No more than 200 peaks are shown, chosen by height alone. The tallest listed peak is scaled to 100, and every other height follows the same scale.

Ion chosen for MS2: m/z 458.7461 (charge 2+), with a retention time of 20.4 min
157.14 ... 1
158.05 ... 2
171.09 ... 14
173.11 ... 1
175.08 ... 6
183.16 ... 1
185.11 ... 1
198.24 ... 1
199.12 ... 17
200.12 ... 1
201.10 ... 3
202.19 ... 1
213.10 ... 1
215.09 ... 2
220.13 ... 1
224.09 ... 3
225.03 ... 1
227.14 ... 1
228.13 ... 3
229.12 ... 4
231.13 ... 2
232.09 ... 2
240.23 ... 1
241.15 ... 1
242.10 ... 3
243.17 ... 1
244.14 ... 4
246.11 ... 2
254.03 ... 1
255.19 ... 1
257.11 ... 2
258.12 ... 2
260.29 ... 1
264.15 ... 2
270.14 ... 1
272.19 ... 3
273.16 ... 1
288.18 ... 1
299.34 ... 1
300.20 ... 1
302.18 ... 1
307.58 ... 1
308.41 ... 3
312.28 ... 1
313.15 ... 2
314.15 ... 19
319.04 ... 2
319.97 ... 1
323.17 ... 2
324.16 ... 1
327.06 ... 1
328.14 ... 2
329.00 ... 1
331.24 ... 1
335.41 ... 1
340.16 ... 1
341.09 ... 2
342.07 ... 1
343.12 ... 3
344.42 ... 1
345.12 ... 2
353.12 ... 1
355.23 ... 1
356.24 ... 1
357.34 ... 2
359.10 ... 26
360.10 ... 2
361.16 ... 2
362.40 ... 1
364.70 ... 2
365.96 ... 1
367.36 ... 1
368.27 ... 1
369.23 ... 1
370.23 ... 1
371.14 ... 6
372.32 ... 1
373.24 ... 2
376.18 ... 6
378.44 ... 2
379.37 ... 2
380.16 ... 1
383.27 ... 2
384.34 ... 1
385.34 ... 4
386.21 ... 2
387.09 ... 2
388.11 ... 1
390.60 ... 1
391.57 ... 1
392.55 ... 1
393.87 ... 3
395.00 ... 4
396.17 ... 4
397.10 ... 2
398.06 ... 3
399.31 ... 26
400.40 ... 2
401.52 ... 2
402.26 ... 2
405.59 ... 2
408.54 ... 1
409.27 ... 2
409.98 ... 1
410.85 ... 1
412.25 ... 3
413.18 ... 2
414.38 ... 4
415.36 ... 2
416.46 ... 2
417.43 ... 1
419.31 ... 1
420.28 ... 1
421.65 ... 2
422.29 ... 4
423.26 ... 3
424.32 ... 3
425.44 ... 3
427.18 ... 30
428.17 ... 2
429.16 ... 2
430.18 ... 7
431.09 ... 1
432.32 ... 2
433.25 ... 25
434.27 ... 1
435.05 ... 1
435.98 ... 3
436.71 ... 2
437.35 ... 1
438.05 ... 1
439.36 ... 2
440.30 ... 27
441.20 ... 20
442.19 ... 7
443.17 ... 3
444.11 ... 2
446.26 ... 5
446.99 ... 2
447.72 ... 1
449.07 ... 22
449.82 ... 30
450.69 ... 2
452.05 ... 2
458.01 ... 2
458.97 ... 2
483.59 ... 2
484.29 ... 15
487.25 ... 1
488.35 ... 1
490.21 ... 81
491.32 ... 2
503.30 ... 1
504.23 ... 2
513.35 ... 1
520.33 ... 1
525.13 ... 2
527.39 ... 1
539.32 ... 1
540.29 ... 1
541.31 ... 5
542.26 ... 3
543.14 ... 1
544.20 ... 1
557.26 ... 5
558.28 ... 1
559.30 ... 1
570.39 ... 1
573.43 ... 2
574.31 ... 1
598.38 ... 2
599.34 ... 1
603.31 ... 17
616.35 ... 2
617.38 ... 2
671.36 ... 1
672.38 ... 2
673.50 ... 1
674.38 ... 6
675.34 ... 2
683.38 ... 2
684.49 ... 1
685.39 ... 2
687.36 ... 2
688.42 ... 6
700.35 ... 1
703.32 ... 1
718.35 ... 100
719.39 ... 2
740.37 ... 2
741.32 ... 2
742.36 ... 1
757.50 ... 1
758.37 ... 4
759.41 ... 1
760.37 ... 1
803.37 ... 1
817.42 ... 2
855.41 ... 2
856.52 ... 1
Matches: {"VVDIGGGSGR": 0.99}
Precursor error: +0.3 ppm; Explained intensity: 52%; Neutral mass: 915.478 Da; Residues the ladder does not order: G7-S8
Peak labels:
m/z 171.09: a2
m/z 175.08: y1
m/z 199.12: b2
m/z 314.15: b3
m/z 359.10: y4-NH3
m/z 360.10: y4-NH3 isotope
m/z 376.18: y4
m/z 399.31: a4
m/z 427.18: b4
m/z 428.17: b4 isotope
m/z 433.25: y5
m/z 434.27: y5 isotope
m/z 449.82: parent-H2O^2
m/z 484.29: b5
m/z 490.21: y6
m/z 491.32: y6 isotope
m/z 541.31: b6
m/z 603.31: y7
m/z 685.39: b8
m/z 718.35: y8
m/z 719.39: y8 isotope
m/z 817.42: y9

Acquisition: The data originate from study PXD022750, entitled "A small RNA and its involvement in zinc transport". The material is from Haloferax volcanii. Experimental condition: strain: H66; genotype: wild type; material: cells; extract: cytosolic fraction; medium: Hv-Ca medium with uracil; time: exponential phase (OD650 0.6-0.74). Digestion was done with trypsin. Measured on LTQ Orbitrap Velos (CID). The fragment scans are low resolution (about ±0.5 m/z).